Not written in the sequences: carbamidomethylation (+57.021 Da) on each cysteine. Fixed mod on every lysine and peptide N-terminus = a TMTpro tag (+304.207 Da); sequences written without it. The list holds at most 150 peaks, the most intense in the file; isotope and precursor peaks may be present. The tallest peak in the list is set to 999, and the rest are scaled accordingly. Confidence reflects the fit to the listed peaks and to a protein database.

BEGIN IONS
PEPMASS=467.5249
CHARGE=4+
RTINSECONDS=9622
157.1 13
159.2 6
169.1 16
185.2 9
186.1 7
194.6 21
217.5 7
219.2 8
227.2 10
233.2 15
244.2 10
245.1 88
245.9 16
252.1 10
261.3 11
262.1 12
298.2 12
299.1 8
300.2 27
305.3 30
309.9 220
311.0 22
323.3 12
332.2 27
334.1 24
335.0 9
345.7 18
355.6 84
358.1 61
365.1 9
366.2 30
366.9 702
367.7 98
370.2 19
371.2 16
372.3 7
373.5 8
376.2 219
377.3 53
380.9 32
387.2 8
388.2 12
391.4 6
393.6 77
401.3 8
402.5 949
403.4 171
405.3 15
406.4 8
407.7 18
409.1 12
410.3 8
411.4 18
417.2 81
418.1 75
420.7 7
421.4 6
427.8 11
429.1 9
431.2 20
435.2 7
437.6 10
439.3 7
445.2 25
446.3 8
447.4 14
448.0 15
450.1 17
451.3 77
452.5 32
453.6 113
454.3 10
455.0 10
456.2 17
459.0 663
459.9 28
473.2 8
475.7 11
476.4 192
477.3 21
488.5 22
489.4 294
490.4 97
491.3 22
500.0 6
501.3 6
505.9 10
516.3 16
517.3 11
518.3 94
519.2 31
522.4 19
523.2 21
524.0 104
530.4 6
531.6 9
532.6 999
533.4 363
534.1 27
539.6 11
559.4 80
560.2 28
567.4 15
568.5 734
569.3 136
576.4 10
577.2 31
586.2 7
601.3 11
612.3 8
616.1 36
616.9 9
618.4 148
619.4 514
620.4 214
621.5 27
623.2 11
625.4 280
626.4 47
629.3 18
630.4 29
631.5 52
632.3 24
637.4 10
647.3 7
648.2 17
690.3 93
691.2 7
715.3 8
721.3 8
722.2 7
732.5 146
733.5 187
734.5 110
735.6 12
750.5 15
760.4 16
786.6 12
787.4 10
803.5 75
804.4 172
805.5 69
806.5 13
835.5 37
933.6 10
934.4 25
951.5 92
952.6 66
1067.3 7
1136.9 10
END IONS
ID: not identified
Neutral mass: 1866.070 Da

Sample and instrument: The sample was obtained from Homo sapiens. The sample: strain: HEK293T; material: cell lysate, soluble fraction after heating; treatment: thermal gradient 42-62 °C (PISA); fraction: 3. Enzyme used for proteolysis: trypsin. Instrument: Orbitrap Eclipse, CID. Fragment m/z values are accurate only to about 0.5.